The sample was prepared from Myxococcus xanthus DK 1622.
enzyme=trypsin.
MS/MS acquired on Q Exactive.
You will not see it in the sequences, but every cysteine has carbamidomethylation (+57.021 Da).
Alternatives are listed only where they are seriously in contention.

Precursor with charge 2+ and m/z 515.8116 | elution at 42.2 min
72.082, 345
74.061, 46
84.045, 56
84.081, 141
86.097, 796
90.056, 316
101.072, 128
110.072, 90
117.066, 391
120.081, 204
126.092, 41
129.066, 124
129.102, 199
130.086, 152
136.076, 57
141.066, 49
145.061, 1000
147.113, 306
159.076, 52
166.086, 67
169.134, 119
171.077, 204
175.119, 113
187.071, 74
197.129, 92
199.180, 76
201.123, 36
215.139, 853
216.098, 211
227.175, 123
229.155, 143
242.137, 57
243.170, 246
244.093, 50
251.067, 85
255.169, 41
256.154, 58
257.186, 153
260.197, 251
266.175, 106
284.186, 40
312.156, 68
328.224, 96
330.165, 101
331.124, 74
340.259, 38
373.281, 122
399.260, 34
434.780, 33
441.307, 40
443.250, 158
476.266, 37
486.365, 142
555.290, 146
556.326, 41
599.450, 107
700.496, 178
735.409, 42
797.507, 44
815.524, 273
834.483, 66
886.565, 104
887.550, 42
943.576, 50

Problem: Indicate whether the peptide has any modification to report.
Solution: No.

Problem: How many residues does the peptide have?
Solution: It has 10 residues.

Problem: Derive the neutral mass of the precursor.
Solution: 1029.609 Da = 2 × (m/z − 1.00728).

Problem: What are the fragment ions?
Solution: 145.06 -> b2, 215.14 -> internal TL, 86.10 -> L/I immonium, 117.07 -> a2, 147.11 -> y1, 815.52 -> y7, 260.20 -> y2, 243.17 -> y2-17, 216.10 -> b3, 129.10 -> y1-18, 700.50 -> y6, 443.25 -> internal DTLL, 130.09 -> y1-17, 486.37 -> y4, 84.08 -> K-17 immonium, 101.07 -> internal GA-28, 129.07 -> internal GA, 227.18 -> internal LL, 373.28 -> y3, 599.45 -> y5, 886.57 -> y8, 330.17 -> internal DTL, 328.22 -> internal TLL, 197.13 -> internal TL-18, 199.18 -> internal LL-28, 331.12 -> b4, 187.07 -> internal AD, 312.16 -> internal DTL-18, 159.08 -> internal AD-28, 244.09 -> internal GAD, 943.58 -> y9, 74.06 -> T immonium, 797.51 -> y7-18, 441.31 -> internal TLLI, 340.26 -> internal LLI, 399.26 -> y7-18^2+, 434.78 -> y8-18^2+

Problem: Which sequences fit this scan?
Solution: SGADTLLIIK (confidence 0.99)

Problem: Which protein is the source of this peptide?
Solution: Phosphate transport regulator (MXAN_2281, Q1DA21), residues 169 to 178.

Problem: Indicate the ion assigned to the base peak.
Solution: m/z 145.061 represents b2, namely the first 2 residues (SG), charge 1+.